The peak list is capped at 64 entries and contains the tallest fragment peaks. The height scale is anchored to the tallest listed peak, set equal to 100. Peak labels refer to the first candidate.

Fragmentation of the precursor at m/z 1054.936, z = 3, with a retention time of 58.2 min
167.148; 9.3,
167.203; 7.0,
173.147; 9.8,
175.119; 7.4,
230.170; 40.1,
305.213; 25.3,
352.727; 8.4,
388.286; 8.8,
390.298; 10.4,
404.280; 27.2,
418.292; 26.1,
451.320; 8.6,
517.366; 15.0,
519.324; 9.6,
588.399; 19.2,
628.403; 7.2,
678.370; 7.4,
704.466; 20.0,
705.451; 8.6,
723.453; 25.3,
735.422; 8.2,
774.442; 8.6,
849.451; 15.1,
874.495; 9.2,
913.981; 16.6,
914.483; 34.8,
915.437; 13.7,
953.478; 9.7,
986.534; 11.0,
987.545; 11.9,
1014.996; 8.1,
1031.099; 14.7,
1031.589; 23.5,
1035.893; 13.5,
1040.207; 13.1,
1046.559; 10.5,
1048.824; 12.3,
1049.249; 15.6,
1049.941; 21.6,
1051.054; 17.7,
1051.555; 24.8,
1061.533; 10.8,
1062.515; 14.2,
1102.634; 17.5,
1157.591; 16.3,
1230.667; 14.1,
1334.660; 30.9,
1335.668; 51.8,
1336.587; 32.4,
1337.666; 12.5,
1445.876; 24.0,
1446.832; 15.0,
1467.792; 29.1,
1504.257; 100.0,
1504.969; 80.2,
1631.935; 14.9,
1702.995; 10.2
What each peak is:
305.213 cleaved tag
404.280 b1
451.320 y1
517.366 b2
588.399 b3
704.466 y3
723.453 y7 2+
1031.099 y13 2+
1049.249 precursor-NH3 3+
1102.634 b8
1702.995 y10
Rank 1: [TMTpro]-VLAGQTLDINMAGEPK[TMTpro]PDRPK[TMTpro] (confidence 90%)
PTMs: a TMTpro tag on the N-terminus, a TMTpro tag on K16 and a TMTpro tag on K21
Calculated monoisotopic mass: 3161.8052 Da
Organism: Homo sapiens
Neutral mass: 3161.786 Da

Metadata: The study's record names Homo sapiens and Bos taurus. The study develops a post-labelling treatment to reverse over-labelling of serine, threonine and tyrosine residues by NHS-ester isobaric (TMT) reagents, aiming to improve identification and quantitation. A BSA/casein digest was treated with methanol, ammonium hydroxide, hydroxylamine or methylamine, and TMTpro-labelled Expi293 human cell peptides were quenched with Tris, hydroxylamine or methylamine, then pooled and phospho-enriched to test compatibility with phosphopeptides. Conditions of this sample: strain: Expi293; material: cell line tryptic peptides; treatment: Tris quench. Enzyme used for proteolysis: trypsin. MS2 spectra: HCD, acquired on Orbitrap Ascend.